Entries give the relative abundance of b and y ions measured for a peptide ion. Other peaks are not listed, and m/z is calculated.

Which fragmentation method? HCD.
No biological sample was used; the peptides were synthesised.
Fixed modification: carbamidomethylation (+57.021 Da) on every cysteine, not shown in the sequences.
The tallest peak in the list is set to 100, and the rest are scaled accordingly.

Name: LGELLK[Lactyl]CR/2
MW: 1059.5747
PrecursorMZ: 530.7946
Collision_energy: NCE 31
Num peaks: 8
171.113 24 b2
175.119 100 y1
300.155 28 b3
413.239 6 b4
761.434 1 y5
886.470 1 b7
890.476 3 y6
947.498 12 y7

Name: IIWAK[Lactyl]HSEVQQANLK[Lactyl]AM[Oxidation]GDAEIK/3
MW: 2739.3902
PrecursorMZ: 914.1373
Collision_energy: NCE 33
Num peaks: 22
147.113 20 y1
227.175 43 b2
260.197 22 y2
413.255 18 b3
460.277 34 y4
484.292 8 b4
632.325 30 y6
779.360 25 y7
821.467 15 b6
850.398 100 y8
852.435 12 y15++
908.499 11 b7
1037.542 41 b8
1050.514 54 y9
1136.610 68 b9
1163.598 23 y10
1164.579 17 y20++
1264.668 40 b10
1277.641 24 y11
1392.727 14 b11
1463.764 12 b12
1690.891 11 b14

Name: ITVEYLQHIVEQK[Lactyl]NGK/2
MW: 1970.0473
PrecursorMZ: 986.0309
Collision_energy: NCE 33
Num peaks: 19
147.113 30 y1
204.134 53 y2
215.139 58 b2
314.207 22 b3
318.177 53 y3
443.250 44 b4
518.293 39 y4
646.352 36 y5
719.397 26 b6
775.394 60 y6
874.463 83 y7
929.489 26 y15++
984.515 69 b8
987.547 61 y8
1097.599 57 b9
1124.606 100 y9
1252.664 28 y10
1365.749 50 y11
1453.769 35 b12

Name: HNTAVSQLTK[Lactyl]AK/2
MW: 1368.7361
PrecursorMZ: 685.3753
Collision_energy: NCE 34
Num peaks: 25
147.113 12 y1
218.150 22 y2
252.109 100 b2
305.651 1 b6++
353.157 14 b3
418.266 28 y3
424.194 16 b4
426.222 1 b8++
476.746 2 b9++
519.314 31 y4
523.262 24 b5
610.294 5 b6
612.323 4 b11++
632.398 16 y5
738.353 11 b7
760.456 8 y6
847.488 45 y7
851.437 11 b8
946.557 25 y8
952.485 12 b9
1017.594 30 y9
1118.642 56 y10
1152.601 5 b10
1223.638 5 b11
1232.684 49 y11

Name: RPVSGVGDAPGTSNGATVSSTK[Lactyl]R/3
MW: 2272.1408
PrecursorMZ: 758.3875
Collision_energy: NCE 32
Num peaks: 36
175.119 31 y1
254.161 7 b2
298.679 2 b6++
353.230 12 b3
375.235 3 y2
384.704 22 b8++
420.222 2 b9++
425.735 2 y7++
440.262 2 b4
468.749 13 b10++
476.283 4 y3
497.283 4 b5
547.783 6 b12++
563.315 18 y4
591.299 15 b13++
596.352 6 b6
640.826 1 y12++
648.321 7 b14++
650.347 71 y5
676.831 28 b15++
712.350 4 b16++
717.863 22 y14++
749.415 32 y6
753.381 3 y15++
768.400 41 b8
839.437 100 b9
850.463 63 y7
921.500 4 y8
978.521 16 y9
993.511 3 b11
1092.564 13 y10
1094.559 9 b12
1179.596 2 y11
1181.591 4 b13
1295.634 7 b14
1337.666 2 y13